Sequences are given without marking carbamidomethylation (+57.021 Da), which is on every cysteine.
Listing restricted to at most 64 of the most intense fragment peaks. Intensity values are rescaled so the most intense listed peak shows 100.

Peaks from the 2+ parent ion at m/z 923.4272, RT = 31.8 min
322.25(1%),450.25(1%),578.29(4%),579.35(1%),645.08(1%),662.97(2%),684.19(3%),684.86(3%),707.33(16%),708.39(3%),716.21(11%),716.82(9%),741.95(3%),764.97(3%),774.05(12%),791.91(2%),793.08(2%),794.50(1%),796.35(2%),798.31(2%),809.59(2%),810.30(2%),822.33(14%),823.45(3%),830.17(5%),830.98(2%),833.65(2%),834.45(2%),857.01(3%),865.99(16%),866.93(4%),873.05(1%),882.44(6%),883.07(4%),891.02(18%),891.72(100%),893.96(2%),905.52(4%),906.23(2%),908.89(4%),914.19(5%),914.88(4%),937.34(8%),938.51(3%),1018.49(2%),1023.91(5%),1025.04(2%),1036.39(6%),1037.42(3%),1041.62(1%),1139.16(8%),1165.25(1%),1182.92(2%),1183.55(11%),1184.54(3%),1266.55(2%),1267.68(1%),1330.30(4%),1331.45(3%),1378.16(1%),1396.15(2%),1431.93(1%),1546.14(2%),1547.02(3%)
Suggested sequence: DAIDTM[+15.9949]FVDDEGAKFR
Confidence in the match: 99%
Mods: oxidation on M6 | Elemental formula: C79H120N20O29S | Precursor error: +8.0 ppm | Intensity explained: 32% | Bonds covered: 10 of 15 | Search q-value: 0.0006 | Protein: GTPase Der (der, A0A2T5ILJ8) | Order taken from the database: A2-I3, T5-M6, G12-A13, K14-R16
Fragment ions: 865.99: y15++, 707.33: y6, 822.33: y7, 774.05: y13++, 1183.55: y10, 716.21: y12++, 937.34: y8, 1036.39: y9, 578.29: y5, 938.51: y8 iso1, 1037.42: y9 iso1, 1184.54: y10 iso1, 823.45: y7 iso1, 708.39: y6 iso1, 579.35: y5 iso1, 450.25: y3

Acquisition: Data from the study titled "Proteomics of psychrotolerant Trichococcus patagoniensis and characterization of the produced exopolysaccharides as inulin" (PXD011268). The sample originates from Trichococcus patagoniensis. Sample conditions: strain: DSM 18806T; material: cells; treatment: growth at 0 °C; extract: French press lysate, in-gel tryptic digest; fraction: gel slice c. The sample was digested using trypsin. Peptides were fragmented with CID and the spectra were recorded on LTQ Orbitrap. The fragment scans are low resolution (about ±0.5 m/z).